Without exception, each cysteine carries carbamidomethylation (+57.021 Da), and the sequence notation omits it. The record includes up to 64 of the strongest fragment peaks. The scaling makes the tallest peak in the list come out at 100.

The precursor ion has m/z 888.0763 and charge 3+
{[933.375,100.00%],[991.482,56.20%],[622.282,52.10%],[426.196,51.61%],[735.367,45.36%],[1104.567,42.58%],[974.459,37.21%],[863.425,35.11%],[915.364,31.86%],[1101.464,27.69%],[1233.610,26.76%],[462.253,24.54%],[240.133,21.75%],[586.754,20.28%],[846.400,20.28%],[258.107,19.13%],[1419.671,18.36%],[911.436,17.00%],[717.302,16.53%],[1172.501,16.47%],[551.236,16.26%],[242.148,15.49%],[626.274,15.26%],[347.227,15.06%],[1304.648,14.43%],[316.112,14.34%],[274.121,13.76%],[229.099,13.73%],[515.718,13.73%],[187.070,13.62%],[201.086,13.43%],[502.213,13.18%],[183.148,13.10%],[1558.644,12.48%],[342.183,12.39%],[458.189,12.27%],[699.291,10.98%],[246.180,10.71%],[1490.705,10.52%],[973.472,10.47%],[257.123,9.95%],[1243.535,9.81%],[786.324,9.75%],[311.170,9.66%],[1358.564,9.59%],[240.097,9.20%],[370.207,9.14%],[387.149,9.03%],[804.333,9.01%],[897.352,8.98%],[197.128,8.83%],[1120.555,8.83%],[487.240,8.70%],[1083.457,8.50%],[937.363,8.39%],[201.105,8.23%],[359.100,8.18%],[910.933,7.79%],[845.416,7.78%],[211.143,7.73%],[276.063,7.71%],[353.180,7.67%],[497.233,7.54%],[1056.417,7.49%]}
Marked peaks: 187.070 [internal AD], 201.086 [internal AE], 201.105 [a2], 229.099 [b2], 240.133 [internal PAA], 242.148 [internal IQ], 246.180 [y2], 257.123 [internal QQ], 258.107 [internal AAD], 274.121 [internal LC], 276.063 [internal CD], 311.170 [internal PAAA], 316.112 [internal DAE], 342.183 [b3], 347.227 [y3], 370.207 [internal IQQ], 387.149 [internal ADAE], 426.196 [internal PAAAD], 462.253 [y4], 487.240 [y8-H2O 2+], 497.233 [internal PAAADA], 502.213 [b4], 622.282 [y5], 699.291 [b7-H2O], 717.302 [b7], 735.367 [y6], 786.324 [b8-H2O], 804.333 [b8], 845.416 [y7-H2O], 846.400 [y7-NH3], 863.425 [y7], 915.364 [b9-H2O], 933.375 [b9], 974.459 [y8-NH3], 991.482 [y8], 1083.457 [b11-H2O], 1101.464 [b11], 1104.567 [y9], 1172.501 [b12], 1233.610 [y10], 1243.535 [b13], 1304.648 [y11], 1358.564 [b14], 1419.671 [y12], 1490.705 [y13], 1558.644 [b16]
Best candidate: PMLCGGTSEPAAADAEIQQLCDTVK
Certainty: 0.99
Modified residues: only the fixed ones | Molecular formula: C109H180N30O41S3 | Theoretical neutral mass: 2661.2084 Da | Mass error: -0.5 ppm | Backbone bonds with an ion: 19 of 24 | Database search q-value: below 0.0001 | Protein: Cystatin-B (LOC115570104, A0A671WCN9) | Position in protein: 2-26

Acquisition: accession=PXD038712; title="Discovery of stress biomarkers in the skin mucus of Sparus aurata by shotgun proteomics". The specimen is from Sparus aurata. Protein cleavage by trypsin. Instrument: Q Exactive.